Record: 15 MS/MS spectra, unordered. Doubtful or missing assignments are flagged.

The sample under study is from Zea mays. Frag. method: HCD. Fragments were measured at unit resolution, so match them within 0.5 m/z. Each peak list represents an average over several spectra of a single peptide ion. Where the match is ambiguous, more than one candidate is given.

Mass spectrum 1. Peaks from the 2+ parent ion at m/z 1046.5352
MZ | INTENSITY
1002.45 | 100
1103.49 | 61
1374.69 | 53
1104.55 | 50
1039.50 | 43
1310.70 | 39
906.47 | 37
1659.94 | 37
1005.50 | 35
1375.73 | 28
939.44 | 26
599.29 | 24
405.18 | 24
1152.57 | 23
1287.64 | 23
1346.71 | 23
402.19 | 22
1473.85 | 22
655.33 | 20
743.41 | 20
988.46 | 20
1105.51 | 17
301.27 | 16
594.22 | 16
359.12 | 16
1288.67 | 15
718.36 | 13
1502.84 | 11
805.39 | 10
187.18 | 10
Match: GALETFVSALTPIEM(ox)SQGPK
Confidence: good
Other candidates: -
Mods: oxidation on M15 | Theoretical neutral mass: 2091.0558 Da
Peaks accounted for: 301.27 y3; 718.36 b7; 805.39 b8; 1002.45 y9; 1103.49 y10; 1104.55 y10 isotope; 1287.64 y12; 1288.67 y12 isotope; 1374.69 y13; 1375.73 y13 isotope; 1473.85 y14

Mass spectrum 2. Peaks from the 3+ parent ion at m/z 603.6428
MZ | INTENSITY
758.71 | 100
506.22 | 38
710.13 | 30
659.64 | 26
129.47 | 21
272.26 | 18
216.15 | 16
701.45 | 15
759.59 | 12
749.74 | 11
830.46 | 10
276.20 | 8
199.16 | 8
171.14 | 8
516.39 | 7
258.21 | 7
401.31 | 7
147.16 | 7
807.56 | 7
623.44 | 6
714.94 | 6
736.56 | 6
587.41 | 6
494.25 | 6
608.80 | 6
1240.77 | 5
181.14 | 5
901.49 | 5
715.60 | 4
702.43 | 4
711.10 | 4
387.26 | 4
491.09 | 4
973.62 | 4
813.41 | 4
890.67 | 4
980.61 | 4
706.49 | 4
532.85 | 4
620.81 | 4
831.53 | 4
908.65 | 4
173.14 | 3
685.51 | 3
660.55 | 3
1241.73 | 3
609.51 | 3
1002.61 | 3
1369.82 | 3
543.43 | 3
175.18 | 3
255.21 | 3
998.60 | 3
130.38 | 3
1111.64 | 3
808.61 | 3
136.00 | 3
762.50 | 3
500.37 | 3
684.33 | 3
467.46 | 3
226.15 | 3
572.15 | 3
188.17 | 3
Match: no reliable match

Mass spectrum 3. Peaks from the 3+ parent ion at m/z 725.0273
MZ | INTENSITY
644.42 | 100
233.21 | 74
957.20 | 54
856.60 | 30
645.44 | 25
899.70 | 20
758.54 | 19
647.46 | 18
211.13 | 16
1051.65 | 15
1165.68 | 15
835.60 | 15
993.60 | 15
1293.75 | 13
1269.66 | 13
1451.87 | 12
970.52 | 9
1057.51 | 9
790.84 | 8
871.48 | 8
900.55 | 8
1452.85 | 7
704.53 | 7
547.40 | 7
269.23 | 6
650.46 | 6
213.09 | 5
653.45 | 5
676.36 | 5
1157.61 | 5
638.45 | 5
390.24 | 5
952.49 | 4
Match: FLN(deam)AGAFGTGADGHVLPAEATR
Confidence: good
Other candidates: -
Mods: deamidation on N3 | Theoretical neutral mass: 2172.0600 Da
Peaks accounted for: 233.21 a2; 390.24 b8++; 547.40 y5; 644.42 y6; 645.44 y6 isotope; 647.46 y13++; 650.46 b14-H2O++; 676.36 y21+++; 704.53 b7-H2O; 835.60 y17++; 856.60 y8; 899.70 y19++; 957.20 y20++; 993.60 y9; 1165.68 y11; 1293.75 y13; 1451.87 y15; 1452.85 y15 isotope

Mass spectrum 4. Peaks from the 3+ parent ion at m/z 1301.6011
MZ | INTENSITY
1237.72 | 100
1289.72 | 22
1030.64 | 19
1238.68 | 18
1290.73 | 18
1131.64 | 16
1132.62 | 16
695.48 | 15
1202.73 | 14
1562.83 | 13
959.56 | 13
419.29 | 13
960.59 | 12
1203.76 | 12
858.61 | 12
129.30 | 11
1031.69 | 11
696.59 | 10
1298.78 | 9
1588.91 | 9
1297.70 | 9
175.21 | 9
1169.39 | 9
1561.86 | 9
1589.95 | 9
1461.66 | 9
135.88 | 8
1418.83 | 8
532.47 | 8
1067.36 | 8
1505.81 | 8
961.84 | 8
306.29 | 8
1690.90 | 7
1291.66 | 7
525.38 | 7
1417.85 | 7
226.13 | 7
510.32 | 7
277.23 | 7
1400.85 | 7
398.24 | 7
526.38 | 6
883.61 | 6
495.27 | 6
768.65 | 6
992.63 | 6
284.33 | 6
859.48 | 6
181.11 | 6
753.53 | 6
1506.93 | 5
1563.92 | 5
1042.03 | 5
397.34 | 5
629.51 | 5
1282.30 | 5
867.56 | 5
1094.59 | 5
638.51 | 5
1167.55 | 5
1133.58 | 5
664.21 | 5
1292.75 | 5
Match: KPWILEDETGQ(deam)YQYQGQM(ox)EGSQSATATYYLLMR
Confidence: tentative
Other candidates: KPWILEDETGQYQYQGQM(ox)EGSQ(deam)SATATYYLLMR, speculative; KPWILEDETGQYQYQ(deam)GQM(ox)EGSQSATATYYLLMR, speculative; KPWILEDETGQYQYQGQ(deam)M(ox)EGSQSATATYYLLMR, speculative
The peaks do not settle the modification site.
Peaks accounted for under the best match: 175.21 y1; 226.13 b2; 306.29 y2; 419.29 y3; 525.38 b4; 532.47 y4; 638.51 b5; 695.48 y5; 858.61 y6; 859.48 y6 isotope; 959.56 y7; 1030.64 y8; 1031.69 y8 isotope; 1094.59 b9-H2O; 1131.64 y9; 1202.73 y10; 1203.76 y10 isotope; 1289.72 y11; 1290.73 y11 isotope; 1298.78 b11 or b22-H2O++; 1400.85 y12-NH3; 1417.85 y12; 1461.66 b12; 1561.86 y14; 1690.90 y15

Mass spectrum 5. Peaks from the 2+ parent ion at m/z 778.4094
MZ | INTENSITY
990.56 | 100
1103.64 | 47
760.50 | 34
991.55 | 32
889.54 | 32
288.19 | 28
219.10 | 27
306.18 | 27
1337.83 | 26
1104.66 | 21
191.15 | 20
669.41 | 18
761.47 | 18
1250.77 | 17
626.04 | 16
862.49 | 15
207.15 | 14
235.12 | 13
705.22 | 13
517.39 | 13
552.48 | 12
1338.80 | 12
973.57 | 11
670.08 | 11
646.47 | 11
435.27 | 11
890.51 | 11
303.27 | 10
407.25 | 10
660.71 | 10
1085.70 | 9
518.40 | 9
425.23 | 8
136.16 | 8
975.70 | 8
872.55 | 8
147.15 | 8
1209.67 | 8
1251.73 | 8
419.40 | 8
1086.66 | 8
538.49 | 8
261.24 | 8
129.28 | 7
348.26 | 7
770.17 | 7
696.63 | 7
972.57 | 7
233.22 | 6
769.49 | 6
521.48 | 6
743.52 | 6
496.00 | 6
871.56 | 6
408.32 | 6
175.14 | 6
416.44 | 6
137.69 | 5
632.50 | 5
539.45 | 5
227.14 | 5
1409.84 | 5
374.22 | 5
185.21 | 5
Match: FASFLTENETIRK
Confidence: firm
Other candidates: -
Mods: none | Theoretical neutral mass: 1554.8042 Da
Peaks accounted for: 129.28 y1-H2O; 147.15 y1; 191.15 a2; 219.10 b2; 288.19 b3-H2O; 303.27 y2; 306.18 b3; 416.44 y3; 425.23 a4; 435.27 b4-H2O; 496.00 y8++; 517.39 y4; 538.49 a5; 552.48 y9++; 626.04 y10++; 646.47 y5; 669.41 y11++; 743.52 y6-NH3; 760.50 y6; 761.47 y6 isotope; 769.49 parent-H2O++; 871.56 y7-H2O; 872.55 y7-NH3; 889.54 y7; 890.51 y7 isotope; 972.57 y8-H2O; 973.57 y8-NH3; 990.56 y8; 991.55 y8 isotope; 1085.70 y9-H2O; 1103.64 y9; 1104.66 y9 isotope; 1250.77 y10; 1251.73 y10 isotope; 1337.83 y11; 1338.80 y11 isotope; 1409.84 b12

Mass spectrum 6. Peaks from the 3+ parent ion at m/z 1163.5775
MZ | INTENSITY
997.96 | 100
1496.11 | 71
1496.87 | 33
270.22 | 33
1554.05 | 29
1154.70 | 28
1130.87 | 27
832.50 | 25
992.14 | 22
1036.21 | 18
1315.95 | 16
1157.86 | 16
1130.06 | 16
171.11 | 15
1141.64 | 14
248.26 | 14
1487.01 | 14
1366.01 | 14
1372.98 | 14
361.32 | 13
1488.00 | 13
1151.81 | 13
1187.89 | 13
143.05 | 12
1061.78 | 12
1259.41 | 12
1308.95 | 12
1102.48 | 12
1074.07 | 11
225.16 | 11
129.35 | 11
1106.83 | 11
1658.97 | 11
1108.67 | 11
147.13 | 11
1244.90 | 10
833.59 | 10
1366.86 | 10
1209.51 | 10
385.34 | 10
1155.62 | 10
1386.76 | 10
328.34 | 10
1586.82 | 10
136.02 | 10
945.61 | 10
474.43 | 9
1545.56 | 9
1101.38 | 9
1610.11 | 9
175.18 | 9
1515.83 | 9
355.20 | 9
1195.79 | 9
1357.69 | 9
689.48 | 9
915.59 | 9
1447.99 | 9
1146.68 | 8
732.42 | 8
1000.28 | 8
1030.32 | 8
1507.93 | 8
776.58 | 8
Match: GLVIDPYNELDHQRPSN(deam)QTETEYVSQILTK
Confidence: tentative
Other candidates: GLVIDPYNELDHQRPSNQ(deam)TETEYVSQILTK, tentative
The peaks do not settle the modification site.
Peaks accounted for under the best match: 136.02 imm. Y; 143.05 a2; 147.13 y1; 171.11 b2; 248.26 y2; 270.22 b3; 361.32 y3; 474.43 y4; 689.48 y6; 997.96 y17++ or y25+++; 1074.07 y27+++; 1130.87 y19++; 1154.70 b20++; 1157.86 parent-H2O+++; 1244.90 y21++; 1366.01 y23++; 1447.99 y24++; 1496.11 y25++; 1554.05 y26++

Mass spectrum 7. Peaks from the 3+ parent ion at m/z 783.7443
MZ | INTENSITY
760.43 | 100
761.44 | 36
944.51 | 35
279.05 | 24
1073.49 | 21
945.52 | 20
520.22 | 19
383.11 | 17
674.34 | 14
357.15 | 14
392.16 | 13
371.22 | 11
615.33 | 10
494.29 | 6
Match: GVDYLVEASAAEAEAISATLAAVK
Confidence: tentative
Other candidates: -
Peaks accounted for: 371.22 y4-NH3; 494.29 b10-H2O++; 520.22 a5; 760.43 y8; 761.44 y8 isotope; 944.51 y10; 945.52 y10 isotope; 1073.49 y11

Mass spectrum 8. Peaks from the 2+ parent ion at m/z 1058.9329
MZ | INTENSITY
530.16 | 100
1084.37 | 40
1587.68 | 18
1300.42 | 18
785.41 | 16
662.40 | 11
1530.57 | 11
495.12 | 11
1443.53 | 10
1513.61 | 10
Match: IGQHMSGGGSGDSQSGSGPQGGGD
Confidence: tentative
Other candidates: -
Peaks accounted for: 530.16 y6; 785.41 b18-H2O++; 1084.37 b12; 1443.53 b16; 1513.61 b17-NH3; 1530.57 b17; 1587.68 b18

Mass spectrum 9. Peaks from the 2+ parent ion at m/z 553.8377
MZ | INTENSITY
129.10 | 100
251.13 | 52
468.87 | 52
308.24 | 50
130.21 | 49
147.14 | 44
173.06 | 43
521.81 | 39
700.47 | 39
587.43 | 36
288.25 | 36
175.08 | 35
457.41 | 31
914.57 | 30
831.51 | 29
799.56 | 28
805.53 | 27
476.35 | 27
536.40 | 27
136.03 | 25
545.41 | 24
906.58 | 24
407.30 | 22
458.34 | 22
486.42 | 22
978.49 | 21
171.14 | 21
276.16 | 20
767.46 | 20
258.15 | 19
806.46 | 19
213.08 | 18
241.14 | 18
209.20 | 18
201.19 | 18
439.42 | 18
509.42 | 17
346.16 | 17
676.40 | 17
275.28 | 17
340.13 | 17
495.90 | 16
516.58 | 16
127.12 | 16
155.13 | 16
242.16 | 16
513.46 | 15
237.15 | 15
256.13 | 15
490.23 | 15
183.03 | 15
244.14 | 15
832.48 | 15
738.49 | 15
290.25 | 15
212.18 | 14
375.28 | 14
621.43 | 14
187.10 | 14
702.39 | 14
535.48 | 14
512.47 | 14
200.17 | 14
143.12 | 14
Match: GIHVITPNKK
Confidence: firm
Other candidates: -
Mods: none | Theoretical neutral mass: 1105.6608 Da
Peaks accounted for: 129.10 y1-H2O; 143.12 a2; 147.14 y1; 171.14 b2; 275.28 y2; 290.25 b3-H2O; 308.24 b3; 407.30 b4; 468.87 y8++; 486.42 y4; 587.43 y5; 621.43 b6; 700.47 y6; 799.56 y7

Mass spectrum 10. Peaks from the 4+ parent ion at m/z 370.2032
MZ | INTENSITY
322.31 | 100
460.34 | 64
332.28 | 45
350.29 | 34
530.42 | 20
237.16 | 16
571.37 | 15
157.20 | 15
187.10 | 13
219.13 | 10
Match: HIVHALFAEVADR
Confidence: good
Other candidates: -
Mods: none | Theoretical neutral mass: 1476.7837 Da
Peaks accounted for: 157.20 y1-H2O; 322.31 a3; 332.28 b3-H2O; 350.29 b3; 460.34 y4; 530.42 a5; 571.37 y5-H2O

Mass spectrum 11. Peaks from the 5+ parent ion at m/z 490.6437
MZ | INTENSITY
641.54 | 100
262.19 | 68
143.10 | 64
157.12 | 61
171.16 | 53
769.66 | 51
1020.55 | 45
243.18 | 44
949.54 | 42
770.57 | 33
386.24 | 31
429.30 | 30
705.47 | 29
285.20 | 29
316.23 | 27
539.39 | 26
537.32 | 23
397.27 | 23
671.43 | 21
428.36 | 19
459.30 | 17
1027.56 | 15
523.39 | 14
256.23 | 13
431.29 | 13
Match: IEEGVAAVAALGSGGFAFHEHHDK
Confidence: good
Other candidates: -
Mods: none | Theoretical neutral mass: 2448.1822 Da
Peaks accounted for: 243.18 b2; 262.19 y2; 429.30 b4; 537.32 y15+++; 641.54 y11++ or y19+++; 769.66 y14++ or b8; 949.54 y7; 1020.55 y8

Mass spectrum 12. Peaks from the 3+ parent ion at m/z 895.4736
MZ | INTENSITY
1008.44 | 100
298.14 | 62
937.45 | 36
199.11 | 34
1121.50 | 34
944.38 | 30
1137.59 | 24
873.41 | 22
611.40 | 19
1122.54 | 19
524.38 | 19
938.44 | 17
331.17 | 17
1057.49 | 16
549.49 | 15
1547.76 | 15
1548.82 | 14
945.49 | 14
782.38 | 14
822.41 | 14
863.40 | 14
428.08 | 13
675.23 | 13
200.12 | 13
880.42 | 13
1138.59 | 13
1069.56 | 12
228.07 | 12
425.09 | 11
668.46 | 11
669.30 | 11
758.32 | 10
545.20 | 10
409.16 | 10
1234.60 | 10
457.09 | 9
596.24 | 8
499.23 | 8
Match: ILALIEAGNIEPSELIADM(ox)DTQIAK
Confidence: good
Other candidates: -
Mods: oxidation on M19 | Theoretical neutral mass: 2683.3990 Da
Peaks accounted for: 199.11 a2; 298.14 b3; 331.17 y3; 524.38 b5; 675.23 y6; 782.38 b15++; 822.41 y7; 937.45 y8; 938.44 y8 isotope; 1008.44 y9; 1121.50 y10; 1122.54 y10 isotope; 1137.59 b11 or y21++; 1234.60 y11; 1547.76 y14; 1548.82 y14 isotope

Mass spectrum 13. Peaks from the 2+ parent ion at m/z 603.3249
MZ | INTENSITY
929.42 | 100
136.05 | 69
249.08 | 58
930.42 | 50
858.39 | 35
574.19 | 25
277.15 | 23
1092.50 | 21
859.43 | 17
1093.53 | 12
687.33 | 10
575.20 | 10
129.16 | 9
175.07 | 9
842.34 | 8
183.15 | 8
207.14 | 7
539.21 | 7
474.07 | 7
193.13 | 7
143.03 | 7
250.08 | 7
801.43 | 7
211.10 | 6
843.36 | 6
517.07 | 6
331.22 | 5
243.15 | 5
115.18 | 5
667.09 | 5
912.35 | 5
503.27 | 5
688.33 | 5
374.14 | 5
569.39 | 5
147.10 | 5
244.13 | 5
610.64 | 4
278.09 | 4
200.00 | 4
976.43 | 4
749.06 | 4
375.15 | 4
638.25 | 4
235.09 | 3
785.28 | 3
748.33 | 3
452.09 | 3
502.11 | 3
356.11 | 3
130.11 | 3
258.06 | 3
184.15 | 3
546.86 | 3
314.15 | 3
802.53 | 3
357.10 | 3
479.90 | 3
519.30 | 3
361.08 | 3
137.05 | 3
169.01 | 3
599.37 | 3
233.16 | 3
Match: IYAGNLGWGVR
Confidence: firm
Other candidates: -
Mods: none | Theoretical neutral mass: 1204.6353 Da
Peaks accounted for: 136.05 imm. Y; 175.07 y1; 249.08 a2; 277.15 b2; 314.15 y3-NH3; 331.22 y3; 502.11 b5-NH3; 519.30 b5; 546.86 y10++; 574.19 y5; 575.20 y5 isotope; 687.33 y6; 688.33 y6 isotope; 801.43 y7; 802.53 y7 isotope; 858.39 y8; 859.43 y8 isotope; 912.35 y9-NH3; 929.42 y9; 930.42 y9 isotope; 1092.50 y10; 1093.53 y10 isotope

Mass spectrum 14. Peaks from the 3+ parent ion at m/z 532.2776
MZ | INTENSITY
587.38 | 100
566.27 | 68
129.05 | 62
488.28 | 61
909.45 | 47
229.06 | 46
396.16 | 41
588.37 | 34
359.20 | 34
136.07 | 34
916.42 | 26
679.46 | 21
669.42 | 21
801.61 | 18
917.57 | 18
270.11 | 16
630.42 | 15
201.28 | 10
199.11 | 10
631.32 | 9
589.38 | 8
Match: HSGNVALDDVVEIAR
Confidence: firm
Other candidates: -
Mods: none | Theoretical neutral mass: 1593.8111 Da
Peaks accounted for: 359.20 y3; 396.16 b4; 488.28 y4; 566.27 b6; 587.38 y5; 588.37 y5 isotope; 669.42 y6-NH3; 679.46 b7; 801.61 y7; 909.45 b9; 916.42 y8; 917.57 y8 isotope

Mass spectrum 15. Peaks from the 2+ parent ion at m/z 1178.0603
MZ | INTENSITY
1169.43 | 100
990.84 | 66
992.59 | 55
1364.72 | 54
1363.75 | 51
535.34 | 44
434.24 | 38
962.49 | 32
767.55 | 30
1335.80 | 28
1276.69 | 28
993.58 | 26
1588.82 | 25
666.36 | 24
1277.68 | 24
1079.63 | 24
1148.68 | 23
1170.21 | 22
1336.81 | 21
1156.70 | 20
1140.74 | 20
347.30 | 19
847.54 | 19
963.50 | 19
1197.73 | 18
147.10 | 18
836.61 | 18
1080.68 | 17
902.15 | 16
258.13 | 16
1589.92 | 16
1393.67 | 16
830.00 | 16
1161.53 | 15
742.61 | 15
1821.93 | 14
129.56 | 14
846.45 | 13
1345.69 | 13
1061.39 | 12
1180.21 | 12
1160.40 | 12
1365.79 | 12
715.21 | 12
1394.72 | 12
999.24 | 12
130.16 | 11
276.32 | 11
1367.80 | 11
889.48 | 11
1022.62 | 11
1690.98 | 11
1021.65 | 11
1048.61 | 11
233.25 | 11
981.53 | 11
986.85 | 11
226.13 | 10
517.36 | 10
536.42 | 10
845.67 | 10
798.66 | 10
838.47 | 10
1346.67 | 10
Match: IFDTTLRDGEQSPGATMTSAEK
Confidence: firm
Other candidates: -
Mods: none | Theoretical neutral mass: 2354.1060 Da
Peaks accounted for: 130.16 y1-NH3; 147.10 y1; 233.25 a2; 258.13 y2-H2O; 276.32 y2; 347.30 y3; 434.24 y4; 517.36 y5-H2O; 535.34 y5; 536.42 y5 isotope; 666.36 y6; 767.55 y7; 838.47 y8; 845.67 b16++; 847.54 b7; 889.48 y17++; 962.49 b8; 963.50 b8 isotope; 981.53 y19-H2O++; 990.84 y19++; 992.59 y10; 993.58 y10 isotope; 1079.63 y11; 1080.68 y11 isotope; 1148.68 b10; 1169.43 parent-H2O++; 1276.69 b11; 1277.68 b11 isotope; 1345.69 b12-H2O; 1363.75 b12; 1364.72 b12 isotope; 1393.67 y14; 1394.72 y14 isotope; 1588.82 b15; 1589.92 b15 isotope